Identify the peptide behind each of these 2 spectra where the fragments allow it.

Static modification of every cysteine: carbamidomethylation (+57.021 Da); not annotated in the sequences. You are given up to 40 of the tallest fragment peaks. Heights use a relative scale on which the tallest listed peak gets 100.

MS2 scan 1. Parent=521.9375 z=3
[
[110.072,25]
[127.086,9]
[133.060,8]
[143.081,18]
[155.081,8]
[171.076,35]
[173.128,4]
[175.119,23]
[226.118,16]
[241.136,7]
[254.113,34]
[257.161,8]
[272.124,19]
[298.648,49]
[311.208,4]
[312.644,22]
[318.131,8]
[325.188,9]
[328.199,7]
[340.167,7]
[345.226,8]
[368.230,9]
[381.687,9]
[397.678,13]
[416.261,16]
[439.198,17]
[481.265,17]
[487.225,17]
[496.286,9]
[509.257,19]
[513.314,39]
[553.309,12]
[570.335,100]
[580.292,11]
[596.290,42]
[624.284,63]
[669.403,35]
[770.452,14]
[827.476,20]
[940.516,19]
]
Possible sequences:
#1 DGRTGHP[Oxidation]GTVGPAGIR (confidence 0.90)
Cleavages seen: 10 of 15
Assignments: immonium H 110.072 | int(GP-CO) 127.086 | int(P[Oxidation]G-CO) 143.081 | int(GP) 155.081 | int(P[Oxidation]G) 171.076 | y1 175.119 | int(GPA) 226.118 | int(P[Oxidation]GT-H2O) 254.113 | y5++ 257.161 | int(P[Oxidation]GT) 272.124 | b6++ 312.644 | int(VGPA) 325.188 | y3-NH3 328.199 | y3 345.226 | b8++ 397.678 | y4 416.261 | b9-H2O++ 439.198 | b5 487.225 | y5-NH3 496.286 | y5 513.314 | y6-NH3 553.309 | y6 570.335 | a6 596.290 | b6 624.284 | y7 669.403 | y8 770.452 | y9 827.476 | y10 940.516

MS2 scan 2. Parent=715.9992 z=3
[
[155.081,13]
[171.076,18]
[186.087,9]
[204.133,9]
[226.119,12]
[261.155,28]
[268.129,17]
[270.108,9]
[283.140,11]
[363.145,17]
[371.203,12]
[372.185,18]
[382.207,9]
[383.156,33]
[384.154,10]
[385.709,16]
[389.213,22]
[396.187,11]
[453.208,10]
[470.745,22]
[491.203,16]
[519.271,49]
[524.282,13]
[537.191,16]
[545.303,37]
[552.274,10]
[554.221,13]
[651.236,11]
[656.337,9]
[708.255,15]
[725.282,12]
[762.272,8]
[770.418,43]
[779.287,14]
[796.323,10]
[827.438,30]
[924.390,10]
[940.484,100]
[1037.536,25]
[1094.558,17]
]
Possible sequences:
#1 GAPGP[Oxidation]DGNNGAQGPP[Oxidation]GPQGVQGGK (confidence 0.60)
#2 GAP[Oxidation]GPDGNNGAQGPP[Oxidation]GPQGVQGGK (confidence 0.25)
#3 another sequence or form (confidence 0.15)
Assignments for the first candidate: int(PG) 155.081 | int(GP[Oxidation]) 171.076 | int(QG) 186.087 | y2 204.133 | b3 226.119 | y3 261.155 | int(PGP[Oxidation]) 268.129 | b4 283.140 | y4-H2O 371.203 | y4-NH3 372.185 | int(PQGV) 382.207 | int(PGP[Oxidation]D) 383.156 | y8++ 385.709 | y4 389.213 | b5 396.187 | int(P[Oxidation]GPQG) 453.208 | y10++ 470.745 | y11++ 519.271 | y6 545.303 | int(P[Oxidation]GPQGV) 552.274 | int(PGP[Oxidation]DGN) 554.221 | y7-NH3 656.337 | y8 770.418 | b9-NH3 779.287 | b9 796.323 | y9 827.438 | b11 924.390 | y10 940.484 | y11 1037.536 | y12 1094.558

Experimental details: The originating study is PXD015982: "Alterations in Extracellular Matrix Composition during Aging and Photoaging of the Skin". organism=Homo sapiens. The study examines how intrinsic aging and photoaging change the proteomic composition of the human dermal extracellular matrix. Skin from six donors in two groups (likely young and aged) was sampled at the hip, the inner arm (sun-protected) and the forearm (sun-exposed). Each sample was split into sequential cellular, soluble ECM and insoluble ECM fractions, which were analysed separately. Cryo-milled skin was extracted step-wise into a cellular fraction (NaCl/CHAPS), a soluble ECM fraction (chaotrope) and an insoluble ECM fraction (CNBr digest). Each fraction was digested by FASP with trypsin and analysed by nanoLC C18 120-min gradient on an LTQ Orbitrap Velos with top-20 CID. The proteins had been digested by trypsin. Spectra from LTQ Orbitrap Velos, fragmentation method HCD.